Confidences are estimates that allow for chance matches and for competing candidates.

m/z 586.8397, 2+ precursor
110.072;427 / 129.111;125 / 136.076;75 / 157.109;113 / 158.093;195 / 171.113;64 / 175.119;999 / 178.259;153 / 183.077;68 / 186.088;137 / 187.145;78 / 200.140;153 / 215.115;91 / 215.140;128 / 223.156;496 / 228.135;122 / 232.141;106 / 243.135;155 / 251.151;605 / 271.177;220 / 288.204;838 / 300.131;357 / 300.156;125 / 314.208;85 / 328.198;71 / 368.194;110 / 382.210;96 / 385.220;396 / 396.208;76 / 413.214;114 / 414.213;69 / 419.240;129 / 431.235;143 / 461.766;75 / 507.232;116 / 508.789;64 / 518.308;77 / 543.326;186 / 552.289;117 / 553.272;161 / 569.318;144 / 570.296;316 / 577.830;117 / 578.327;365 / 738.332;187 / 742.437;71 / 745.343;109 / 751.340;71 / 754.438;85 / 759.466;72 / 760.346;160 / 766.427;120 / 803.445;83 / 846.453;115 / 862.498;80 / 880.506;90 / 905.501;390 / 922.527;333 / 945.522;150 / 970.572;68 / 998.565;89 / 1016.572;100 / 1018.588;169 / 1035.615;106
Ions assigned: 175.119 y_1; 419.240 y_3; 759.466 y_6; 922.527 y_7; 461.766 y_7²⁺; 1035.615 y_8; 518.308 y_8²⁺; 251.151 b_2; 414.213 b_3; 754.438 b_6; 998.565 b_8; 157.109 y_1-H2O; 158.093 y_1-NH3; 742.437 y_6-NH3; 905.501 y_7-NH3; 1018.588 y_8-NH3; 396.208 b_3-H2O; 223.156 a_2; 577.830 precursor-H2O²⁺; 578.327 precursor-NH3²⁺; 110.072 immonium H; 136.076 immonium Y
Candidate: HLYAIRPFR
Estimated confidence: confident
PTMs: none; Explained intensity: 45%; Protein match: Methyltransferase protein (RHE_CH02679, Q2K6T6); Protein positions: 60-68; Taxon: Rhizobium etli; Stretches of unproven order: A4-R6, P7-F8

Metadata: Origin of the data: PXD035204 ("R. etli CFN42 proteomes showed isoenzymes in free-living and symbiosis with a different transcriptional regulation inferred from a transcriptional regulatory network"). Origin (species): Rhizobium etli CFN 42. Cells lysed in urea/CHAPS, reduced, alkylated with IAA, ethanol-precipitated, lysines chemically acetylated, trypsin-digested, SDC removed; nano-LC-MS/MS on Orbitrap, MaxQuant label-free identification. Sample details: strain: CFN42; material: free-living cells; setting: free-living culture; time: 6 h growth; medium: minimal medium with ammonium chloride and succinate. Protease used: trypsin. The spectra come from LTQ, and fragmentation was by HCD.